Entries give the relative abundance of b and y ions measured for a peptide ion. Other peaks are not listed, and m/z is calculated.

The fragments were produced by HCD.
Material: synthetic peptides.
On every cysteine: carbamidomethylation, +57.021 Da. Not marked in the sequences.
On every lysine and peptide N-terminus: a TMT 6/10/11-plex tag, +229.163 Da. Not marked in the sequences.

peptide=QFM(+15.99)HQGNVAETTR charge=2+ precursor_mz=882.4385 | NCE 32
175.119,49 (y1+)
276.167,10 (y2+)
358.229,100 (b1+)
377.214,49 (y3+)
505.297,51 (b2+)
544.761,8 (b7++)
577.294,19 (y5+)
594.295,12 (b8++)
652.333,16 (b3+)
676.362,9 (y6+)
744.859,8 (b11++)
789.392,12 (b4+)
790.405,11 (y7+)
847.427,51 (y8+)
917.450,16 (b5+)
975.485,45 (y9+)
1088.515,8 (b7+)
1112.544,64 (y10+)
1187.583,11 (b8+)
1259.580,17 (y11+)
1387.663,12 (b10+)
1406.648,30 (y12+)

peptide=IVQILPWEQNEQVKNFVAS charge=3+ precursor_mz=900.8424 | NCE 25
177.087,2 (y2+)
276.155,2 (y3+)
343.254,3 (b1+)
570.381,7 (b3+)
683.465,21 (b4+)
796.549,100 (b5+)
894.525,19 (y6+)
952.989,5 (y14++)
993.593,6 (y7+)
1079.682,7 (b7+)
1082.630,17 (b14++)
1121.652,5 (y8+)
1139.652,4 (b15++)
1208.724,7 (b8+)
1213.186,6 (b16++)
1336.783,2 (b9+)

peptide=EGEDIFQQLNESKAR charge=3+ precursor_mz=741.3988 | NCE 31
175.119,29 (y1+)
246.156,6 (y2+)
302.211,3 (y3++)
345.727,47 (y4++)
359.213,27 (b1+)
410.248,7 (y5++)
416.234,5 (b2+)
523.811,11 (y7++)
545.277,16 (b3+)
587.841,14 (y8++)
603.414,2 (y3+)
651.870,18 (y9++)
660.304,100 (b4+)
690.446,12 (y4+)
725.404,19 (y10++)
773.388,86 (b5+)
781.946,92 (y11++)
819.489,8 (y5+)
839.460,19 (y12++)
903.981,4 (y13++)
920.456,48 (b6+)
932.492,39 (y14++)
933.531,44 (y6+)
989.020,13 (b13++)
1024.539,47 (b14++)
1046.616,24 (y7+)
1048.515,29 (b7+)
1174.674,16 (y8+)
1176.573,16 (b8+)
1302.733,7 (y9+)
1403.700,2 (b10+)
1449.801,5 (y10+)

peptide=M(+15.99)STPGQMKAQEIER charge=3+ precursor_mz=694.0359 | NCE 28
175.119,100 (y1+)
304.162,7 (y2+)
377.206,21 (b1+)
417.246,45 (y3+)
464.238,9 (b2+)
551.825,13 (y7++)
565.285,20 (b3+)
617.345,12 (y8++)
662.338,17 (b4+)
668.362,43 (b8++)
674.347,13 (y5+)
681.374,7 (y9++)
703.880,14 (b9++)
745.384,8 (y6+)
758.411,54 (y11++)
767.910,12 (b10++)
808.935,32 (y12++)
832.431,33 (b11++)
852.451,25 (y13++)
888.973,11 (b12++)
953.494,45 (b13++)

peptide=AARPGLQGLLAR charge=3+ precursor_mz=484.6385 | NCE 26
175.119,100 (y1+)
246.156,8 (y2+)
264.676,64 (b3++)
265.176,12 (y5++)
329.206,7 (y6++)
341.714,4 (b5++)
359.240,8 (y3+)
372.244,4 (b2+)
385.748,1 (y7++)
462.785,20 (y9++)
472.324,4 (y4+)
490.796,12 (b8++)
528.346,4 (b3+)
529.346,32 (y5+)
547.338,33 (b9++)
603.880,55 (b10++)
625.398,5 (b4+)
639.398,87 (b11++)
657.404,19 (y6+)
770.488,3 (y7+)
827.510,2 (y8+)
924.562,16 (y9+)
1093.668,2 (b9+)

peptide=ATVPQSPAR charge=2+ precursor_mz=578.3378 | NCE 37
175.119,39 (y1+)
301.207,24 (b1+)
328.180,2 (y6++)
343.209,12 (y3+)
402.255,49 (b2+)
430.241,7 (y4+)
501.323,100 (b3+)
558.299,4 (y5+)
598.376,2 (b4+)
655.352,60 (y6+)
726.435,25 (b5+)
754.421,14 (y7+)
813.467,23 (b6+)
855.468,31 (y8+)